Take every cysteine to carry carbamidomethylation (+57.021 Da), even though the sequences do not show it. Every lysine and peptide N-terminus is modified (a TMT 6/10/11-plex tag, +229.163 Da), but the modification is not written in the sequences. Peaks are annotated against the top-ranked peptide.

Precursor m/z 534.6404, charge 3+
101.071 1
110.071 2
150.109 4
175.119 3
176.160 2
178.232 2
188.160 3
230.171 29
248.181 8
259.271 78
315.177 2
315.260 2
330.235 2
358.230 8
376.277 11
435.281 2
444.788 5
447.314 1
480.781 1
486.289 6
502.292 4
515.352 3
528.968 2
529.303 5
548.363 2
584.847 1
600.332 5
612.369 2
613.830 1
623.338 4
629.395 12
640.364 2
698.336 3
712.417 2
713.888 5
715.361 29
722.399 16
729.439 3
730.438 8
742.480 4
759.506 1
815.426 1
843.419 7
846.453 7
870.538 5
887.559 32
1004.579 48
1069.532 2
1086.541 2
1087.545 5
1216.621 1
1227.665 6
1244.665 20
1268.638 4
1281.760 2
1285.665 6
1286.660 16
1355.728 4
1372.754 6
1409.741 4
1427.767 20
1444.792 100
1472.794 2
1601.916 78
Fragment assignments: 101.071 [immonium Q], 230.171 [tag ion], 330.235 [a1], 358.230 [b1], 376.277 [y1], 486.289 [b2], 515.352 [y2-NH3], 528.968 [p-NH3^3+], 600.332 [b3], 613.830 [b8^2+], 629.395 [y3-NH3], 698.336 [b4-NH3], 715.361 [b4], 742.480 [y4-NH3], 759.506 [y4], 815.426 [a5], 843.419 [b5], 870.538 [y5-NH3], 887.559 [y5], 1227.665 [y8-NH3], 1601.916 [p]
Peptide: QQNDQLNRK
Confidence in the match: 99%
Formula: C61[13C]8H118N20[15N]2O21
Precursor mass error: -3.6 ppm
Explained intensity: 37%
Backbone bonds with an ion: 6 of 8
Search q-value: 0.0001
Organism: Bacillus subtilis
Order not fixed by the main ion series: L6-R8

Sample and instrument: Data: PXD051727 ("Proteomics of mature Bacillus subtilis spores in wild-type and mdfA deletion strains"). Species sampled: Bacillus subtilis PY79. Sample conditions: strain: PY79; material: mature spores; extract: high pH reversed-phase peptide fraction; fraction: 4. Digestion enzyme: trypsin. The peptides were measured on Orbitrap Fusion.